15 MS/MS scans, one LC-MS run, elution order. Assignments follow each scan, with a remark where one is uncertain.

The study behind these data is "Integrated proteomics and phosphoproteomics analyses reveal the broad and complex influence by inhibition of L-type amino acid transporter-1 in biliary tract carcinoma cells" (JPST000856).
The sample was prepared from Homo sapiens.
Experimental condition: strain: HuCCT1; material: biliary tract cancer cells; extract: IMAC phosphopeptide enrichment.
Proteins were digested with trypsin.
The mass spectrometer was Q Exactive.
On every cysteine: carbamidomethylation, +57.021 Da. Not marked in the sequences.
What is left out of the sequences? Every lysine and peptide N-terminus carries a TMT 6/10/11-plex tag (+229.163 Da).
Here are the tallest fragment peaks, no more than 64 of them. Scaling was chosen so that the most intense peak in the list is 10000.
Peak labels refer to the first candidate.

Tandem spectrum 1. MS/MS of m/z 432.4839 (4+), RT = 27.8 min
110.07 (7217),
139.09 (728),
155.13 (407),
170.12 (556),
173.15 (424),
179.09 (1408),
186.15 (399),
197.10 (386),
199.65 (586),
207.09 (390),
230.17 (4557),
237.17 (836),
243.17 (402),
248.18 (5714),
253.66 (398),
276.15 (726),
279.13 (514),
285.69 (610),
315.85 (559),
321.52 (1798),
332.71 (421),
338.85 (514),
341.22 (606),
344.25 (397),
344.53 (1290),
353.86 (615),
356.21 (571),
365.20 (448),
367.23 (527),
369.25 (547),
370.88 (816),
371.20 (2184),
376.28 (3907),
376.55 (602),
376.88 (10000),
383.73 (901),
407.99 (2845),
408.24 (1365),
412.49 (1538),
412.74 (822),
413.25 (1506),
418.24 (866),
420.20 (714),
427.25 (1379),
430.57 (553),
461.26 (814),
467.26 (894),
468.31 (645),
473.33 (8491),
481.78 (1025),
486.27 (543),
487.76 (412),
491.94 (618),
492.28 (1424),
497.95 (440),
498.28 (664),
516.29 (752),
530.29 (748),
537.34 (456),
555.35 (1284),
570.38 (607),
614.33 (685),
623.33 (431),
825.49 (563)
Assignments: Imm-H (110.07), cleaved tag (230.17), y2++ (237.17), y3++ (285.69), y1 (376.28), b5++ (383.73), precursor-H3PO4++++ (407.99), precursor-H3PO4++++ isotope (408.24), b6-H2O++ (418.24), b6++ (427.25), b2-NH3 (468.31), y2 (473.33), b8-H3PO4++ (530.29), b3-NH3 (555.35), y3 (570.38)
Rank 1: RVSHGSHS[+79.9663]PPK (leaning) or RVSHGS[+79.9663]HSPPK (doubtful)
Taxon: Homo sapiens

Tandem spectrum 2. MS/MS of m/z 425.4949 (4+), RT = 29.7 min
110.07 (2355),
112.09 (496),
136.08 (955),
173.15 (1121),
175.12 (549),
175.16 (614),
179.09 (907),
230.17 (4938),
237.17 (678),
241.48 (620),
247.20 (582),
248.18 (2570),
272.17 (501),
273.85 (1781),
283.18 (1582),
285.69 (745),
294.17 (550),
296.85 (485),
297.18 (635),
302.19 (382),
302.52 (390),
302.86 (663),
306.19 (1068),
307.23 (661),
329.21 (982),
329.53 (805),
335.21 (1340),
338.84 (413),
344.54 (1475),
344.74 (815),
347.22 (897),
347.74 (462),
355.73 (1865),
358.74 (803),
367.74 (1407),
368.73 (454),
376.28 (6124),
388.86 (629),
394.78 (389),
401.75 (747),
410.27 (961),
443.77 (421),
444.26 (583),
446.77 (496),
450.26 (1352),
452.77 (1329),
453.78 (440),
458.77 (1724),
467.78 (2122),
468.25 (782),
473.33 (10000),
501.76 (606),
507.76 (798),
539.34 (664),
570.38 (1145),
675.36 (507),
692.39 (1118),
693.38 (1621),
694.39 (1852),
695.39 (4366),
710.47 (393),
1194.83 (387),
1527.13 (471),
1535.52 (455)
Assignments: Imm-H (110.07), Imm-R-NH3 (112.09), cleaved tag (230.17), y2++ (237.17), y3++ (285.69), b4-H3PO4++ (355.73), y5-H2O++ (368.73), y1 (376.28), b6-H3PO4++ (467.78), y2 (473.33), b6-H2O++ (507.76), y3 (570.38), b4-H3PO4 (710.47)
Rank 1: RRVS[+79.9663]HSPPPK (leaning) or RRVSHS[+79.9663]PPPK (doubtful)
Taxon: Homo sapiens

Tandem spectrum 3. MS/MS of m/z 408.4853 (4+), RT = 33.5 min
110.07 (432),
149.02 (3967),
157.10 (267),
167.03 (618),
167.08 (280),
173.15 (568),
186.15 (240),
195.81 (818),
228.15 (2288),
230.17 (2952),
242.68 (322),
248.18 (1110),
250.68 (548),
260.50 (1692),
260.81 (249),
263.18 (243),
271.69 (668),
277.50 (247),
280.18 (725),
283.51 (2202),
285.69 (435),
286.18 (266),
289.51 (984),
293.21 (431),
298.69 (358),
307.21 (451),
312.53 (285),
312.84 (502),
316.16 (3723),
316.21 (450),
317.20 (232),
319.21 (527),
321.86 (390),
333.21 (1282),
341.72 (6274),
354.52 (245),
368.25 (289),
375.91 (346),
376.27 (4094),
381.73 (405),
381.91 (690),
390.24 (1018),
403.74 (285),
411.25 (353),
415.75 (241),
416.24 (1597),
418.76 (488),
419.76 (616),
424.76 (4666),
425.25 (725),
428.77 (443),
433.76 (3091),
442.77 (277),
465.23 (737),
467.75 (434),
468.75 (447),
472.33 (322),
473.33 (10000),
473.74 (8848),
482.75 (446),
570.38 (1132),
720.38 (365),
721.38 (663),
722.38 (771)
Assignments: cleaved tag (230.17), b4+++ (260.81), b2-NH3++ (263.18), b2++ (271.69), y3++ (285.69), b3-NH3++ (298.69), b3++ (307.21), b4-H3PO4++ (341.72), b7+++ (354.52), y1 (376.27), b5-H3PO4++ (390.24), b6-H3PO4++ (433.76), y2 (473.33), b6-H2O++ (473.74), b6++ (482.75), y3 (570.38)
Rank 1: RRAS[+79.9663]PSPPPK (confident)
Bond coverage: 7 of 9
Taxon: Homo sapiens
Residues the ladder does not order: R1-R2, P5-S6

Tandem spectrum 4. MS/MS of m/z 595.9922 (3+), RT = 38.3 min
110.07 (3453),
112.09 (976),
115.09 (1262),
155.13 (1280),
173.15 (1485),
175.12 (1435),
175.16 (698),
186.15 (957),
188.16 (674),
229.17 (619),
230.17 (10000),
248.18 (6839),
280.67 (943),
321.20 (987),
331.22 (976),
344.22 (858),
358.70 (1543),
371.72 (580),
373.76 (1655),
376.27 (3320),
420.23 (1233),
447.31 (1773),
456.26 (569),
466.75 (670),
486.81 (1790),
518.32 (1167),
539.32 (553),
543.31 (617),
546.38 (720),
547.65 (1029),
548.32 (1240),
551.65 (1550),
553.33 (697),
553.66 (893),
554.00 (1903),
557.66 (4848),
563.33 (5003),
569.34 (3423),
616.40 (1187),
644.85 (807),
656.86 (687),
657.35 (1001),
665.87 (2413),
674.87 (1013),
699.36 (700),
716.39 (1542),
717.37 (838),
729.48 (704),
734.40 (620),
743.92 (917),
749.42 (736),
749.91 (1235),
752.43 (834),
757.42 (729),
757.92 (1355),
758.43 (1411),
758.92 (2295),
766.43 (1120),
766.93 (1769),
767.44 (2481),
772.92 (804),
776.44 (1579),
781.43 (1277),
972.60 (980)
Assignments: Imm-R-NH3 (112.09), cleaved tag (230.17), b3++ (280.67), b5-H3PO4++ (358.70), y4++ (373.76), y1 (376.27), y6++ (486.81), precursor-H3PO4+++ (563.33), y3-NH3 (616.40), b10-H3PO4++ (656.86), b10-H3PO4++ isotope (657.35), b5-H3PO4 (716.39), y4-NH3 (729.48), y6 (972.60)
Rank 1: SSRSS[+79.9663]PELTRK (leaning) or SSRS[+79.9663]SPELTRK (doubtful)
Taxon: Homo sapiens

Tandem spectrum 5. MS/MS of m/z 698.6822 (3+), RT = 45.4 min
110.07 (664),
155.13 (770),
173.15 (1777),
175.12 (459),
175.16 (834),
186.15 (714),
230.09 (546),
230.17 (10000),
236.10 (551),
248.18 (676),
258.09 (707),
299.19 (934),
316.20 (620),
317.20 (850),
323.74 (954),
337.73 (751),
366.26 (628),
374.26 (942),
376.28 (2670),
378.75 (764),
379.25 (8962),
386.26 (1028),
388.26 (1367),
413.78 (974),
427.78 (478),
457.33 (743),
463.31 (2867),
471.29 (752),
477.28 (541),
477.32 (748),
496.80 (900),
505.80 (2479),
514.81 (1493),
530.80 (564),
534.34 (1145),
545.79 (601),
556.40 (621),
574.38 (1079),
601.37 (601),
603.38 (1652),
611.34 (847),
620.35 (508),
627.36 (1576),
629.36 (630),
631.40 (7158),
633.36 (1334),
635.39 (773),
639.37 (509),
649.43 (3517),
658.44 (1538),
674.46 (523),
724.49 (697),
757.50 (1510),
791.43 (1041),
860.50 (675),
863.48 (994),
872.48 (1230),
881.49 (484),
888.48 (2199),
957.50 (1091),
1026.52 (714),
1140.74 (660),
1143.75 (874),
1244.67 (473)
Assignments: cleaved tag (230.17), y4++ (316.20), b1 (317.20), b2++ (337.73), y1 (376.28), b3-H3PO4++ (379.25), b4-H3PO4++ (427.78), y2 (463.31), b5-H3PO4++ (471.29), y3 (534.34), y4 (631.40), b2 (674.46), b3-H3PO4 (757.50), y5 (791.43), y6 (888.48), y7-H3PO4 (957.50)
Rank 1: SKT[+79.9663]PSS[+79.9663]PCPASK (fairly confident)
Bond coverage: 8 of 11
Taxon: Homo sapiens
Residues the ladder does not order: T3-S6

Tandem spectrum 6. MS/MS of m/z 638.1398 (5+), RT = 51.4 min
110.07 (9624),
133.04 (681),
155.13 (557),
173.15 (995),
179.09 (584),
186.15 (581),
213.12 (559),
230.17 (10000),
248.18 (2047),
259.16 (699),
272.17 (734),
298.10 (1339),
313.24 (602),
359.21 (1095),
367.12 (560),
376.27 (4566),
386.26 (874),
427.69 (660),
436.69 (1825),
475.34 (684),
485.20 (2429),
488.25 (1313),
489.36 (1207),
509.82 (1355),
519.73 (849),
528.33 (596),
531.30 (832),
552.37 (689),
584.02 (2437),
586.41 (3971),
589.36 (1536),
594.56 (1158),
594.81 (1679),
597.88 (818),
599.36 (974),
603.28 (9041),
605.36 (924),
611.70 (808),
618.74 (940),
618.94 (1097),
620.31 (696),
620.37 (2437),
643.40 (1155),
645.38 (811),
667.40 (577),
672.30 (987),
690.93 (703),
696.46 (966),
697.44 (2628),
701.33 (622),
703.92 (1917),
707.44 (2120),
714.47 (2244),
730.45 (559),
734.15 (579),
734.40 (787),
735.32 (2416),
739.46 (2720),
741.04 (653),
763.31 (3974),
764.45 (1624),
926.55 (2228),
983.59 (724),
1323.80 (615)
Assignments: Imm-H (110.07), Imm-C(cam) (133.04), cleaved tag (230.17), internal CH (298.10), b1 (359.21), y1 (376.27), b6-H3PO4++ (485.20), b2 (488.25), y2 (489.36), internal KPP (552.37), y3 (586.41), b3 (603.28), internal PTSK (643.40), internal PKPD (667.40), y8++ (690.93), y4-H2O (696.46), y4-NH3 (697.44), y13+++ (707.44), y4 (714.47), y9-H2O++ (730.45), a4 (735.32), y9++ (739.46), b4 (763.31), internal PPKPD (764.45), y6 (926.55)
Rank 1: EEDCHS[+79.9663]PTSKPPKPDQPLK (confident)
Bond coverage: 12 of 18
Taxon: Homo sapiens
Residues the ladder does not order: H5-S6, P7-K10, P12-K13, P14-D15

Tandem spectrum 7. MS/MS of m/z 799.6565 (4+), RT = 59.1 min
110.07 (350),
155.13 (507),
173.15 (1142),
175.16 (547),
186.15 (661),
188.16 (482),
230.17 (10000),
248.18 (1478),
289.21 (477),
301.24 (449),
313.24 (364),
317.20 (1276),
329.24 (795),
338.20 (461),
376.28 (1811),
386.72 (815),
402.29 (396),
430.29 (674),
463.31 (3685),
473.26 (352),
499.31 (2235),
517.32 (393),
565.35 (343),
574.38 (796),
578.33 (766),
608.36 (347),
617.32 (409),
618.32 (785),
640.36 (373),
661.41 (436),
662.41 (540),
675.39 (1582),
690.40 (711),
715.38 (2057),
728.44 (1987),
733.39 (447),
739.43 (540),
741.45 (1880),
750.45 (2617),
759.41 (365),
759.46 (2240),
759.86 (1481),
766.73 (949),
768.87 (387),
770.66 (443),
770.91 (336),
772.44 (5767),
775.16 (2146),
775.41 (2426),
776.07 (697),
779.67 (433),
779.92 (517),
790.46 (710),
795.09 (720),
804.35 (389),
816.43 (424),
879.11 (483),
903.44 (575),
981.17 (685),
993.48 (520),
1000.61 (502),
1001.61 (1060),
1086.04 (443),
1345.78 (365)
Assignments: cleaved tag (230.17), a1 (289.21), b1 (317.20), y4++ (338.20), y1 (376.28), y5++ (386.72), a2 (402.29), b2 (430.29), y2 (463.31), b3-H2O (499.31), b3 (517.32), y6++ (565.35), y3 (578.33), internal SYK (608.36), y4 (675.39), y8++ (690.40), b5-H2O (715.38), b5 (733.39), b12-H3PO4++ (759.86), y5 (772.44), precursor-H3PO4++++ (775.16), precursor-H3PO4++++ isotope (775.41), y10++ (790.46), b6-H2O (816.43)
Rank 1: SLSTDTSRQES[+79.9663]DTVSYKPPDSK (doubtful) or SLSTDTS[+79.9663]RQESDTVSYKPPDSK (doubtful) or SLSTDT[+79.9663]SRQESDTVSYKPPDSK (doubtful) or SLST[+79.9663]DTSRQESDTVSYKPPDSK (doubtful)
Taxon: Homo sapiens

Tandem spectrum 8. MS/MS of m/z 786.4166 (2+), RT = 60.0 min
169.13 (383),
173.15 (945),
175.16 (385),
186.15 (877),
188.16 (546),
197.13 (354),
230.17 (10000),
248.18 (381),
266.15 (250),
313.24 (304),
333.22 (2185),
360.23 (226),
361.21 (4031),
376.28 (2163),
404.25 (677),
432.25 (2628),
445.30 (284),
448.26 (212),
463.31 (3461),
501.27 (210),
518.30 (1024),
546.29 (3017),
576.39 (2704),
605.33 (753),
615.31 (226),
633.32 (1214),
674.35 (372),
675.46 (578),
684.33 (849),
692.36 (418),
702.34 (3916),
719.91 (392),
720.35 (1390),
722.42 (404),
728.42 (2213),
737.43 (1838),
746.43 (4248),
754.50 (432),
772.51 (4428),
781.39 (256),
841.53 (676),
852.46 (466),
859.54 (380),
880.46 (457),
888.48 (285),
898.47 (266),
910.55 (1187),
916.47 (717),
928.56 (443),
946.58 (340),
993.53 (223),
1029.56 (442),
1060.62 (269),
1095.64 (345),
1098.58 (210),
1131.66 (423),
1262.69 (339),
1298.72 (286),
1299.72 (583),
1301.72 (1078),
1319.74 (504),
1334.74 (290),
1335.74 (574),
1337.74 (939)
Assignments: internal PV-CO (169.13), internal PV (197.13), cleaved tag (230.17), a1 (333.22), b1 (361.21), y1 (376.28), a2 (404.25), b2 (432.25), y2-H2O (445.30), y2 (463.31), a3 (518.30), b3 (546.29), y3 (576.39), a4 (605.33), b4-H2O (615.31), b4 (633.32), y4 (675.46), b5-H3PO4 (702.34), precursor-H3PO4++ (737.43), y5-H2O (754.50), y5 (772.51), y6-H3PO4 (841.53), b7-H3PO4 (898.47), y7-H3PO4 (928.56), b9-H3PO4 (1098.58)
Rank 1: MANSS[+79.9663]PVLSK (confident)
Bond coverage: 9 of 9
Taxon: Homo sapiens
Residues the ladder does not order: none

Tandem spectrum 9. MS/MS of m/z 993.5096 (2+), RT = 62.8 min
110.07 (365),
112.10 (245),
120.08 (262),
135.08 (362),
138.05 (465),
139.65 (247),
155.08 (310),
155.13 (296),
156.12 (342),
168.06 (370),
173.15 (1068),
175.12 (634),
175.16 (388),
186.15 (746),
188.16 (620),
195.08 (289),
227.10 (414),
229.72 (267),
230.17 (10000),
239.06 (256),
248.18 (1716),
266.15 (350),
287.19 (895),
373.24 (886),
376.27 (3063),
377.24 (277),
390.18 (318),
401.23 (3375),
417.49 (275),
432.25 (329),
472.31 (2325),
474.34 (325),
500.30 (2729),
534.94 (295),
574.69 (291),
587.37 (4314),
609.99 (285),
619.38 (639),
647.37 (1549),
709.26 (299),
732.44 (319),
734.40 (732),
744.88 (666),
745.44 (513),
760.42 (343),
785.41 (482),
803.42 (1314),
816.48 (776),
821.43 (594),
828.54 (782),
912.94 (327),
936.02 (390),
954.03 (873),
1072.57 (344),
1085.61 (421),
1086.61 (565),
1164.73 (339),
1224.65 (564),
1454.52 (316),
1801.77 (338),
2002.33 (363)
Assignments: Imm-F (120.08), cleaved tag (230.17), b1 (287.19), a2 (373.24), y1 (376.27), b2 (401.23), a3 (472.31), b3 (500.30), y3 (587.37), a4 (619.38), b4 (647.37), b5 (734.40), y5 (745.44), b6-H3PO4 (803.42), y6 (816.48), y9 (1085.61), y9 isotope (1086.61)
Rank 1: GNVFSS[+79.9663]PTAAGTPNK (fairly confident) or GNVFSSPT[+79.9663]AAGTPNK (doubtful)
Bond coverage: 10 of 14
Taxon: Homo sapiens
Residues the ladder does not order: P7-A9, G11-T12, P13-N14

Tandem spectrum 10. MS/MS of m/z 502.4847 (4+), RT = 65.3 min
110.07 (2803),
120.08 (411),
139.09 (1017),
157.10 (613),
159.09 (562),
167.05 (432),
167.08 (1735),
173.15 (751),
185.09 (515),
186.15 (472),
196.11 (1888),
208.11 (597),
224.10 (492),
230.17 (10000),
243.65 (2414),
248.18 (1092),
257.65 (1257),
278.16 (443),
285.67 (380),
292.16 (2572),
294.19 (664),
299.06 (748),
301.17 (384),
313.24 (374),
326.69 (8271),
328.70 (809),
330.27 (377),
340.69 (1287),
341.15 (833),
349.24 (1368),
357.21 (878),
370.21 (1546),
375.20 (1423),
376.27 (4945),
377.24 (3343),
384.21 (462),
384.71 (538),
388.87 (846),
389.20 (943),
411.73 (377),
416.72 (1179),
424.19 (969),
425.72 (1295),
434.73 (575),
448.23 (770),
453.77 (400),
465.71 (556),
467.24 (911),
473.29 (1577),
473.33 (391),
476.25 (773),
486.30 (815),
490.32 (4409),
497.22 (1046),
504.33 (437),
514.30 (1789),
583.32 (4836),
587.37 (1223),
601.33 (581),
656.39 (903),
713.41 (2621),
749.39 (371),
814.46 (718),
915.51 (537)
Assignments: Imm-H (110.07), Imm-F (120.08), internal PS-CO (157.10), Imm-W (159.09), internal PS-H2O (167.08), internal PS (185.09), cleaved tag (230.17), b2++ (257.65), y3-NH3++ (285.67), b3-H3PO4++ (292.16), y3++ (294.19), y4-H3PO4++ (328.70), b4-H3PO4++ (340.69), b3++ (341.15), a1 (349.24), y1 (376.27), b1 (377.24), b5-H3PO4++ (384.21), b5-H2O++ (424.19), b6-H3PO4++ (434.73), y2-NH3 (473.29), a2 (486.30), y2 (490.32), b2 (514.30), b3-H3PO4 (583.32), y3 (587.37), y4-H3PO4 (656.39)
Rank 1: FHS[+79.9663]PSTTWS[+79.9663]PNK (fairly confident)
Bond coverage: 6 of 11
Taxon: Homo sapiens
Residues the ladder does not order: P4-S9

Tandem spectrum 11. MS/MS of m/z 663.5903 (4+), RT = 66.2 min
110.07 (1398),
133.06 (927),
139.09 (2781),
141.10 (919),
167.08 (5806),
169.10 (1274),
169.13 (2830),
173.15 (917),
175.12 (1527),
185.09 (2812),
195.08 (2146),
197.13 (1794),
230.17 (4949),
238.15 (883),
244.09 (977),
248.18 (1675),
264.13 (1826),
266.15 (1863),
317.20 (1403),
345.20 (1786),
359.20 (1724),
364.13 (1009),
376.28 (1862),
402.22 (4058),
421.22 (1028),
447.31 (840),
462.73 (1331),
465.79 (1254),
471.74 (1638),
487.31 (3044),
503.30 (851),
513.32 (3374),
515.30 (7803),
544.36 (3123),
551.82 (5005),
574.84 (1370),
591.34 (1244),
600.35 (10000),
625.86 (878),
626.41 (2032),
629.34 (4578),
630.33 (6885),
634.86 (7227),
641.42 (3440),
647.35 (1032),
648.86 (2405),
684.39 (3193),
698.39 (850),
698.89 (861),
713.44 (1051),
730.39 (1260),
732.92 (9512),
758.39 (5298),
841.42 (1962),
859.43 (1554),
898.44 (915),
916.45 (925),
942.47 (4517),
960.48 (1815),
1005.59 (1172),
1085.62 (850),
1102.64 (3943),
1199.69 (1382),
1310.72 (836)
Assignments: cleaved tag (230.17), b1 (317.20), y1 (376.28), y2 (447.31), b3 (513.32), y3 (544.36), b4 (626.41), y4 (641.42), b5 (713.44)
Rank 1: SPVLSNTTTEPASTMS[+79.9663]PPPAK (doubtful) or SPVLSNT[+79.9663]TTEPASTMSPPPAK (doubtful) or SPVLSNTTTEPAS[+79.9663]TMSPPPAK (doubtful) or SPVLSNTTTEPAST[+79.9663]MSPPPAK (doubtful)

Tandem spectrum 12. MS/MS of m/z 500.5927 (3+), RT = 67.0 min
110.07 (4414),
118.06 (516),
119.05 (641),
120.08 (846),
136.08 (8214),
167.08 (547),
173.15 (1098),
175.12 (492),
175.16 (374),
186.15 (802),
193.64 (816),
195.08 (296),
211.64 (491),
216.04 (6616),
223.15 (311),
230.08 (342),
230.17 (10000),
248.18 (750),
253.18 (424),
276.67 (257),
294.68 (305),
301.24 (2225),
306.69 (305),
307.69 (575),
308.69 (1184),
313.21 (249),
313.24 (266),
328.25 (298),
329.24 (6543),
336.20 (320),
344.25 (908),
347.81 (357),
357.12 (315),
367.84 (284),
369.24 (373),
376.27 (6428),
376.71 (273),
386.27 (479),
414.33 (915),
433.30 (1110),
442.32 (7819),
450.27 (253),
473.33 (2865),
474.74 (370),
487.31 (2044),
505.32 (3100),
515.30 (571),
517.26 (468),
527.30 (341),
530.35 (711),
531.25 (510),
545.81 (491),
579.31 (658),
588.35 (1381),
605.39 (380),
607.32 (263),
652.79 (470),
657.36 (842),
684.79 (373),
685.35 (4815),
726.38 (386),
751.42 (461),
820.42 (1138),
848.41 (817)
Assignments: Imm-Y (136.08), Imm-Y(ph) (216.04), cleaved tag (230.17), a1 (301.24), b1 (329.24), internal LY[+79.9663] (357.12), y1 (376.27), a2 (414.33), b2 (442.32), y2-H2O (487.31), y2 (505.32), y3-CH4SO (588.35), a3 (657.36), b3 (685.35), y4-CH4SO (751.42), a4 (820.42), b4 (848.41)
Rank 1: VLY[+79.9663]YM[+15.9949]EK (fairly confident) or VLYY[+79.9663]M[+15.9949]EK (doubtful)
Bond coverage: 6 of 6
Taxon: Homo sapiens
Residues the ladder does not order: none

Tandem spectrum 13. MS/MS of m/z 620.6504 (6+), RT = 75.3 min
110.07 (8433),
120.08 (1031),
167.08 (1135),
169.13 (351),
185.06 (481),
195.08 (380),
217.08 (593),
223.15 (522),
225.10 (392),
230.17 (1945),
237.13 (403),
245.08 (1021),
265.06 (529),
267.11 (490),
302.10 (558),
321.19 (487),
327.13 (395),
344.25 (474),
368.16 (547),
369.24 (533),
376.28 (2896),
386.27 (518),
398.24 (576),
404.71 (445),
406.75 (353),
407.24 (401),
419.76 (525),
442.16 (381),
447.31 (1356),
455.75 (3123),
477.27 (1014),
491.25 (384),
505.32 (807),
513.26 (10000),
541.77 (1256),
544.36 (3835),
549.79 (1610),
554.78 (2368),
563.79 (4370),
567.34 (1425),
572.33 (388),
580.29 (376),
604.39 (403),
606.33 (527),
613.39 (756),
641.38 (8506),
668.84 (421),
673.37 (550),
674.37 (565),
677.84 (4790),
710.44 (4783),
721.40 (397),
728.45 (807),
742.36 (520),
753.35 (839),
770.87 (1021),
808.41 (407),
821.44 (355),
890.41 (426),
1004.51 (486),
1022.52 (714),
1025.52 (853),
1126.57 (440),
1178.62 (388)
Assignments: Imm-H (110.07), internal DT (217.08), internal HS (225.10), cleaved tag (230.17), internal VH (237.13), internal DE (245.08), internal PS[+79.9663] (265.06), internal EH (267.11), internal DEG (302.10), internal PND (327.13), internal TEH (368.16), y1 (376.28), b1 (386.27), b5++ (398.24), y5++ (404.71), internal GLVH (407.24), internal PNDD (442.16), y2 (447.31), b6++ (455.75), b7++ (513.26), y3 (544.36), b8-H2O++ (554.78), b8++ (563.79), b3-NH3 (567.34), y4-H3PO4 (613.39), b10-H2O++ (668.84), b10++ (677.84), y5-H3PO4 (710.44), b11++ (742.36), b12++ (770.87), y5 (808.41), b7 (1025.52), b8 (1126.57)
Rank 1: RPTPNDDTLDEGVGLVHSNIATEHIPS[+79.9663]PAK (fairly confident)
Bond coverage: 12 of 29
Taxon: Homo sapiens
Residues the ladder does not order: P2-N5, L9-D10, V13-I25, P26-S27

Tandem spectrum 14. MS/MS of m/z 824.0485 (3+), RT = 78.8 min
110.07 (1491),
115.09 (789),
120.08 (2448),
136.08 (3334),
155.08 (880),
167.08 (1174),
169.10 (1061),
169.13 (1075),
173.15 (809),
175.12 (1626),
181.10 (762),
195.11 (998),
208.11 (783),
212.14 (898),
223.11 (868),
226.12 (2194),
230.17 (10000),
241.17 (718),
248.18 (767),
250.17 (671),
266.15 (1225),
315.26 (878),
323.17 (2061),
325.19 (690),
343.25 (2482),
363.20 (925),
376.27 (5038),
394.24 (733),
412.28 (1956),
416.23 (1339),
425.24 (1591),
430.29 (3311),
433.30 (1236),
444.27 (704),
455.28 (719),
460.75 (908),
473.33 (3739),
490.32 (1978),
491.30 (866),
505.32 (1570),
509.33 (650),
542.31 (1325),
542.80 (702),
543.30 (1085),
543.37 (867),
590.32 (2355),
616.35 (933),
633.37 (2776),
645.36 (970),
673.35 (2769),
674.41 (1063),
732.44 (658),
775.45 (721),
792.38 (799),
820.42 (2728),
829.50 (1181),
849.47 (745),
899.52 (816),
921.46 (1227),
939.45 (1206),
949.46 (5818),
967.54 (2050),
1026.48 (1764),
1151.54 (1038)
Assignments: Imm-F (120.08), Imm-Y (136.08), y1 (175.12), cleaved tag (230.17), a1 (315.26), b1 (343.25), y3 (363.20), b2-H2O (412.28), b2 (430.29), b3-H2O (509.33), y5 (590.32), y7 (792.38), y8 (939.45), y9 (1026.48)
Rank 1: LSPPS[+79.9663]SSAASSYSFSDLNSTR (doubtful) or LSPPSSS[+79.9663]AASSYSFSDLNSTR (doubtful) or LSPPSS[+79.9663]SAASSYSFSDLNSTR (doubtful) or LS[+79.9663]PPSSSAASSYSFSDLNSTR (doubtful)

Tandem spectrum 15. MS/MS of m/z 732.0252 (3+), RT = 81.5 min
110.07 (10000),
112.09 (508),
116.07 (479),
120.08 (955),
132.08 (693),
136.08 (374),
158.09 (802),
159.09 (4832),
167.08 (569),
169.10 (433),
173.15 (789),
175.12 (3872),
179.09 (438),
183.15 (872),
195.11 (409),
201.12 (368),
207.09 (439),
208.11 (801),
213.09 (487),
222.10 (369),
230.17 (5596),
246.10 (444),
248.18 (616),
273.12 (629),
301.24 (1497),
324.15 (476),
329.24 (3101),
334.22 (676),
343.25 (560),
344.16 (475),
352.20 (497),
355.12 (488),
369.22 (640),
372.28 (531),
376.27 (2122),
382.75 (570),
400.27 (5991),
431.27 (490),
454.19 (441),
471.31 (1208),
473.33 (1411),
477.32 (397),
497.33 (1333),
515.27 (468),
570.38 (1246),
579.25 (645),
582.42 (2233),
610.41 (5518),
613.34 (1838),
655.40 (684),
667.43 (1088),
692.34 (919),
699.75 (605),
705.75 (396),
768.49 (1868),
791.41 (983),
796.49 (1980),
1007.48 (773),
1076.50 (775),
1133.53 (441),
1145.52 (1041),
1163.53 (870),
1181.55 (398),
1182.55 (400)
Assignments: Imm-H (110.07), Imm-R-NH3 (112.09), y1-NH3 (158.09), Imm-W (159.09), internal AP (169.10), y1 (175.12), internal IS (201.12), cleaved tag (230.17), y2-NH3 (273.12), a1 (301.24), internal WH (324.15), b1 (329.24), y3-NH3 (344.16), a2 (372.28), b2 (400.27), b3 (497.33), y5 (579.25), a4 (582.42), b4 (610.41), y6 (692.34), a5 (768.49), y7 (791.41), b5 (796.49), y9 (1007.48), y10-H3PO4 (1076.50), y11-H3PO4 (1163.53)
Rank 1: VAPLWHSS[+79.9663]SEVISMADR (leaning) or VAPLWHS[+79.9663]SSEVISMADR (doubtful)
Taxon: Homo sapiens